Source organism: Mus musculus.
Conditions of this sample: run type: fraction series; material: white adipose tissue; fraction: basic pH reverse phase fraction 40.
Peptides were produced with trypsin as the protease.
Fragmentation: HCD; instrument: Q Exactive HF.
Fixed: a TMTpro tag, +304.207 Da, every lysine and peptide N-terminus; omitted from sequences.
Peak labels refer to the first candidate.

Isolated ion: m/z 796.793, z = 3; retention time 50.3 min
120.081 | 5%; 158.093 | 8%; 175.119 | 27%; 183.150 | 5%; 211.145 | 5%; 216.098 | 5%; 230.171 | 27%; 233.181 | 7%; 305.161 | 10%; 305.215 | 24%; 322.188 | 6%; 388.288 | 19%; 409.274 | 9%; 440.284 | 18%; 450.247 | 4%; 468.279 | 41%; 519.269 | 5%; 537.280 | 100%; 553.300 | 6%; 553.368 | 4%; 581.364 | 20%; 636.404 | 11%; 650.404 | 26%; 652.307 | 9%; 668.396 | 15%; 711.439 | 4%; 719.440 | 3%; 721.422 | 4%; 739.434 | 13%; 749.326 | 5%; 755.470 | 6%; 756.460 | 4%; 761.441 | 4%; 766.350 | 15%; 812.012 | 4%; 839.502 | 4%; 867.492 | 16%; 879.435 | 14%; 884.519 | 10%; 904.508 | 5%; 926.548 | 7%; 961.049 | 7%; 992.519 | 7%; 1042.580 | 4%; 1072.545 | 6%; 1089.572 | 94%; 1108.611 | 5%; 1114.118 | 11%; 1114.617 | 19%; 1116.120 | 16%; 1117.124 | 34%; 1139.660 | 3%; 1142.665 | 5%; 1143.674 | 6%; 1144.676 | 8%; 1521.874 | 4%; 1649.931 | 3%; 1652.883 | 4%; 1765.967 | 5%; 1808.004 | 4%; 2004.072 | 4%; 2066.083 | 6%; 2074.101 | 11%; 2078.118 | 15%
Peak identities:
537.280  y4
1089.572  y9
468.279  b1
175.119  y1
650.404  b6²⁺
305.215  intact tag
581.364  b2
440.284  a1
867.492  b5
766.350  y6
668.396  b3
879.435  y7
739.434  b4
305.161  y2-NH3
652.307  y5
158.093  y1-NH3
926.548  b11²⁺
961.049  y14²⁺
992.519  y8
1072.545  y9-NH3
322.188  y2
553.300  internal PLLND
755.470  b8²⁺
904.508  y13²⁺
749.326  y6-NH3
183.150  internal PL-CO
216.098  internal SQ
211.145  internal PL
120.081  F immonium
519.269  y4-H2O
1808.004  y13
812.012  b9²⁺
1521.874  y10
839.502  a5
450.247  y3
553.368  a2
761.441  y10²⁺
711.439  a4
721.422  b4-H2O
1649.931  y11
719.440  internal SAQK
Peptide: YLSAQKPLLNDSQFR
Match probability: 99%
Mods: only the fixed ones; Molecular formula: C96[13C]14H176N24[15N]4O30; Theoretical neutral mass: 2387.3458 Da; Explained intensity: 70%; Bonds covered: 14 of 14; From protein: Carnitine O-palmitoyltransferase 2, mitochondrial (Cpt2, P52825); Organism: Mus musculus; Observed mass: 2387.357 Da; Order not fixed by the main ion series: none